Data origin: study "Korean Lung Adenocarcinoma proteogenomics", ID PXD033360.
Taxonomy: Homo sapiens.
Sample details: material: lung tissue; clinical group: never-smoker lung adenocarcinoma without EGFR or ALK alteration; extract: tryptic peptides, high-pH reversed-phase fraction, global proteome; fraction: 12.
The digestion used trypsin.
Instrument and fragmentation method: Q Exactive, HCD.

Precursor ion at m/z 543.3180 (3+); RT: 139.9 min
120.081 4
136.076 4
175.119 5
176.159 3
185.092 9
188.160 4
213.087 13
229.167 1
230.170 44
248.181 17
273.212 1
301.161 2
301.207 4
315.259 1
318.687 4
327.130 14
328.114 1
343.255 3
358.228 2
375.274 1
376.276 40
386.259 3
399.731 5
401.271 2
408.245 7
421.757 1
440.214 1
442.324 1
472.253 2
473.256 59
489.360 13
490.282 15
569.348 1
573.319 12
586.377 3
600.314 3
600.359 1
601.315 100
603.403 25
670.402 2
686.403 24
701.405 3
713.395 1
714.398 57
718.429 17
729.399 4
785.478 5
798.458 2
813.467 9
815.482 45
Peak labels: 376.276 y1 +K(+229.16) | 489.360 y2 +L | 603.403 y3 +N | 718.429 y4 +D | 815.482 y5 +P | 408.245 y5^2+ | 301.207 b1 +(+229.16)-A | 358.228 b2 +G | 473.256 b3 +D | 601.315 b4 +Q | 714.398 b5 +L | 813.467 b6 +V | 586.377 y3-NH3 | 701.405 y4-NH3 | 798.458 y5-NH3 | 399.731 y5-NH3^2+ | 569.348 y8-H2O^2+ | 273.212 a1 | 573.319 a4 | 686.403 a5 | 185.092 internal-PD-CO | 213.087 internal-PD | 327.130 internal-PDN | 440.214 internal-PDNL | 230.170 intact tag
Putative peptide: (+229.16)-AGDQLVPDNLK(+229.16) - 0.99
Modified residues: a TMT 6/10/11-plex tag on the N-terminus and a TMT 6/10/11-plex tag on K11 | Molecular formula: C66[13C]8H124N16[15N]2O22 | Theoretical neutral mass: 1626.9347 Da | Intensity explained: 85% | Bond coverage: 10 of 10 | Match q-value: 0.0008 | Source protein: Rab3 GTPase-activating protein catalytic subunit (RAB3GAP1, Q15042) | Location: 552-562 | Species: Homo sapiens | Order not shown by the fragments: none